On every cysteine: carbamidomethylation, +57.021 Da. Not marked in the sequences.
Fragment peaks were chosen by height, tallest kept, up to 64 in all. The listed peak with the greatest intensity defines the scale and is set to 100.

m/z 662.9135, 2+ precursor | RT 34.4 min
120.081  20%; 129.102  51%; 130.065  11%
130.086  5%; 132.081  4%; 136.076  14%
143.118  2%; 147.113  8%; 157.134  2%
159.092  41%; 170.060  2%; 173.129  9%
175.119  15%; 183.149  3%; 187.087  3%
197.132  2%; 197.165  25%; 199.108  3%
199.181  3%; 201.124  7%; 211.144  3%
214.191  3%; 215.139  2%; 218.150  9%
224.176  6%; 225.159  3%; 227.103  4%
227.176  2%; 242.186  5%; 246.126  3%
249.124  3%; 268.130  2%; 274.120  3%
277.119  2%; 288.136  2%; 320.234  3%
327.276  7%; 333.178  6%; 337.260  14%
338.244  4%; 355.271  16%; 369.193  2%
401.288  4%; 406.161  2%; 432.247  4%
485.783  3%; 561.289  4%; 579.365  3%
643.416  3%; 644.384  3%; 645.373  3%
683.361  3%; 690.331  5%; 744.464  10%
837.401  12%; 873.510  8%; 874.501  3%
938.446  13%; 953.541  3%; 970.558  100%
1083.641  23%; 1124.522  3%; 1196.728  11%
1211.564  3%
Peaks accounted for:
m/z 175.119: y1 +R
m/z 401.288: y3 +LL
m/z 643.416: y5 +IE
m/z 744.464: y6 +T
m/z 873.510: y7 +E
m/z 970.558: y8 +P
m/z 485.783: y8^2+
m/z 1083.641: y9 +L
m/z 1196.728: y10 +L
m/z 242.186: b2 +KL
m/z 355.271: b3 +L
m/z 953.541: y8-NH3
m/z 224.176: b2-H2O
m/z 225.159: b2-NH3
m/z 337.260: b3-H2O
m/z 338.244: b3-NH3
m/z 214.191: a2
m/z 327.276: a3
m/z 183.149: int(LP-CO)
m/z 199.108: int(PE-CO)
m/z 199.181: int(LL-CO)
m/z 211.144: int(LP)
m/z 215.139: int(TI)
m/z 227.103: int(PE)
m/z 227.176: int(LL)
m/z 683.361: int(PETIEL)
Putative IDs:
1. KLLPETIELLR - secure, 99%
PTMs: none | Chemical formula: C61H109N15O17 | Theoretical neutral mass: 1323.8126 Da | Explained intensity: 46% | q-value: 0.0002 | Order not fixed by the main ion series: I7-E8
Further peaks fit a co-eluting peptide: LSWTFEEVDAK, 2+, precursor 662.82. Ions: y1 147.113, b2 201.124, y2 218.150, y3 333.178, y4 432.247, y5 561.289, y6 690.331, y7 837.401, y8 938.446, y9 1124.522, y10 1211.564

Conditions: Enzymatic digestion was performed using trypsin. The fragmentation method was HCD, and the measurements were made on Q Exactive HF.